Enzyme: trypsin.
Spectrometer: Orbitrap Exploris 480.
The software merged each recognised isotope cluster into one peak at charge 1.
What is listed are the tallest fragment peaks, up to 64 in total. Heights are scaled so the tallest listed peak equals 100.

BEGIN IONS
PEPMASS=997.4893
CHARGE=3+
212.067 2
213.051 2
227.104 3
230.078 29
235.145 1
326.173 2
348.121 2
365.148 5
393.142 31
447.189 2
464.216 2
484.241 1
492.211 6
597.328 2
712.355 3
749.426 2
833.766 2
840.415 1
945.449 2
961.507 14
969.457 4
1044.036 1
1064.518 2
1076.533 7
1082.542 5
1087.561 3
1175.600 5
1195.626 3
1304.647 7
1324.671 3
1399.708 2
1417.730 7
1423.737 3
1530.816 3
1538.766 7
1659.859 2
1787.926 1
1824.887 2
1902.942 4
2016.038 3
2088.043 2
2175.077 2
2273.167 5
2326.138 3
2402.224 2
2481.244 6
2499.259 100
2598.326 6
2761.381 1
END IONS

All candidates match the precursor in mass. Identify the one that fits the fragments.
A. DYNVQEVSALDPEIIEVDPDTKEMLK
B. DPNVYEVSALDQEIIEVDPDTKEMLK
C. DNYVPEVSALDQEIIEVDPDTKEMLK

C

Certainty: high, 99%
Annotated peaks: 749.426 (y6), 961.507 (y8), 1076.533 (y9), 1175.600 (y10), 1304.647 (y11), 1417.730 (y12), 1530.816 (y13), 1659.859 (y14), 1787.926 (y15), 1902.942 (y16), 2016.038 (y17), 1044.036 (y18++), 1087.561 (y19++), 2273.167 (y20), 2402.224 (y21), 2499.259 (y22), 2598.326 (y23), 2761.381 (y24), 230.078 (b2), 393.142 (b3), 492.211 (b4), 1399.708 (y12-H2O), 2481.244 (y22-H2O), 212.067 (b2-H2O), 213.051 (b2-NH3), 365.148 (a3), 464.216 (a4), 227.104 (PE internal), 326.173 (VPE internal), 484.241 (PEVSA internal), 597.328 (PEVSAL internal)